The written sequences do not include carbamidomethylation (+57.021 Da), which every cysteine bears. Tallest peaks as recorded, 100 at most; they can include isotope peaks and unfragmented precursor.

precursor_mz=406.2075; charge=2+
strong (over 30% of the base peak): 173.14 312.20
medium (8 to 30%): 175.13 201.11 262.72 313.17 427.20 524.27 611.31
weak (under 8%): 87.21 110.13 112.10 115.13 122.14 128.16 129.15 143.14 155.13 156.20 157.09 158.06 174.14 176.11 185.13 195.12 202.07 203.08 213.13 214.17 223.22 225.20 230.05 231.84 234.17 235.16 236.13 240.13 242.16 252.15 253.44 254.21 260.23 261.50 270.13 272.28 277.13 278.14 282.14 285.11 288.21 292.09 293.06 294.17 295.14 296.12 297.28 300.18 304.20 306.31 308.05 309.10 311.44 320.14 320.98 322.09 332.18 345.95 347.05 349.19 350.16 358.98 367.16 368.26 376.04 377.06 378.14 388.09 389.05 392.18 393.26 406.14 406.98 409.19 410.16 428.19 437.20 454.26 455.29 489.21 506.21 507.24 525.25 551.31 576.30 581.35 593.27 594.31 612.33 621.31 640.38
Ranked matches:
  SLSPDHR, probability 99%
Modifications: none | Precursor mass error: +2.5 ppm | Matched intensity: 71% | Bonds covered: 5 of 6 | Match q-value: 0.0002 | Source protein: Acetyl-CoA carboxylase, putative (Tb08.10K10.720, Q57YR7) | Residues: 1999-2005 | Protein's organism: Trypanosoma brucei
Fragment assignments: 173.14: a2, 312.20: y2, 201.11: b2, 262.72: y4^2, 611.31: y5, 175.13: y1, 524.27: y4, 427.20: y3, 612.33: y5 M+1, 295.14: y2-NH3, 110.13: H immonium, 294.17: y2-H2O, 157.09: y1-H2O, 525.25: y4 M+1, 288.21: b3, 594.31: y5-NH3, 410.16: y3-NH3, 507.24: y4-NH3, 409.19: y3-H2O, 593.27: y5-H2O, 428.19: y3 M+1

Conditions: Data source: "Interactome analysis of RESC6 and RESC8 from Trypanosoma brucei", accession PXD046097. The material is from Trypanosoma brucei. Biotin labelling (100 µM, 20 min), mitochondrial isolation, streptavidin bead pulldown, SDS-aided on-bead precipitation and trypsin digestion; nano-LC on a 65 cm CSH C18 column, Orbitrap Fusion Lumos, DDA with HCD and ion trap MS2. The sample: strain: procyclic form 29-13; material: mitochondrial extract; extract: streptavidin pulldown of biotinylated proteins; genotype: RESC6-TurboID, RESC14 RNAi. The enzyme used for digestion was trypsin. The instrument was Orbitrap Fusion Lumos, and the fragmentation method was HCD. Fragments were measured at unit resolution, so match them within 0.5 m/z.